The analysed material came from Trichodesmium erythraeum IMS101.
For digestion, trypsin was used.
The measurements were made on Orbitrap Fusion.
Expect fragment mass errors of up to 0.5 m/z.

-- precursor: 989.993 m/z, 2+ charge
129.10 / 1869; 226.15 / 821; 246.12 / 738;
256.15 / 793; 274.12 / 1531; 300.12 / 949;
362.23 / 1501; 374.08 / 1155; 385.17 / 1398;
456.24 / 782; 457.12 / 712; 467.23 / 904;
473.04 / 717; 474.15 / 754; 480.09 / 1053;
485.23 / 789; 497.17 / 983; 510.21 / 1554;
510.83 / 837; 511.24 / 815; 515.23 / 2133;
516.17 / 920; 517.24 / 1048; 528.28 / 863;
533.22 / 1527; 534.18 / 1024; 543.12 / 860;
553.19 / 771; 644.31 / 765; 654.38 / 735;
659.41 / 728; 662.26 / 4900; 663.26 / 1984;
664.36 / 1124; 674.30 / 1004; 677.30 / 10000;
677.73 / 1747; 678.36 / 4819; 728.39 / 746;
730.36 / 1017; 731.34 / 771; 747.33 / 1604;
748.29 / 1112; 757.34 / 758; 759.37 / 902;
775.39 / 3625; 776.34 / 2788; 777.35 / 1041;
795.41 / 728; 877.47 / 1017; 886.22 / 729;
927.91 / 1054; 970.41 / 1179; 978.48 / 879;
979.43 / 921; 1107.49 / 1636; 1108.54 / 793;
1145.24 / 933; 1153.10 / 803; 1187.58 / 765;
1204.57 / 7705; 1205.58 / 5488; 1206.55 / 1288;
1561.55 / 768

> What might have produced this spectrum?
TGDKMEIPETTVPAFSAGK
Estimated confidence: 0.99
Other possibilities: -

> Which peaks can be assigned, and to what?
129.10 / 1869 [y1-H2O]; 226.15 / 821 [?]; 246.12 / 738 [a3];
256.15 / 793 [b3-H2O]; 274.12 / 1531 [b3]; 300.12 / 949 [?];
362.23 / 1501 [y4]; 374.08 / 1155 [?]; 385.17 / 1398 [b4-NH3];
456.24 / 782 [?]; 457.12 / 712 [?]; 467.23 / 904 [?];
473.04 / 717 [?]; 474.15 / 754 [?]; 480.09 / 1053 [?];
485.23 / 789 [?]; 497.17 / 983 [?]; 510.21 / 1554 [?];
510.83 / 837 [?]; 511.24 / 815 [?]; 515.23 / 2133 [b5-H2O];
516.17 / 920 [?]; 517.24 / 1048 [?]; 528.28 / 863 [?];
533.22 / 1527 [b5]; 534.18 / 1024 [?]; 543.12 / 860 [?];
553.19 / 771 [?]; 644.31 / 765 [b6-H2O]; 654.38 / 735 [?];
659.41 / 728 [?]; 662.26 / 4900 [b6]; 663.26 / 1984 [b6 iso1];
664.36 / 1124 [?]; 674.30 / 1004 [?]; 677.30 / 10000 [y7];
677.73 / 1747 [?]; 678.36 / 4819 [?]; 728.39 / 746 [?];
730.36 / 1017 [?]; 731.34 / 771 [?]; 747.33 / 1604 [a7];
748.29 / 1112 [?]; 757.34 / 758 [b7-H2O]; 759.37 / 902 [y8-NH3];
775.39 / 3625 [b7]; 776.34 / 2788 [?]; 777.35 / 1041 [?];
795.41 / 728 [?]; 877.47 / 1017 [y9]; 886.22 / 729 [?];
927.91 / 1054 [?]; 970.41 / 1179 [?]; 978.48 / 879 [y10];
979.43 / 921 [?]; 1107.49 / 1636 [y11]; 1108.54 / 793 [y11 iso1];
1145.24 / 933 [?]; 1153.10 / 803 [?]; 1187.58 / 765 [y12-NH3];
1204.57 / 7705 [y12]; 1205.58 / 5488 [y12 iso1]; 1206.55 / 1288 [?];
1561.55 / 768 [?]

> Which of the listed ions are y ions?
y4, y7, y9, y10, y11 and y12.

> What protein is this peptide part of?
Bacterial nucleoid protein Hbs (Tery_1610, Q115D5), residues 65 to 83.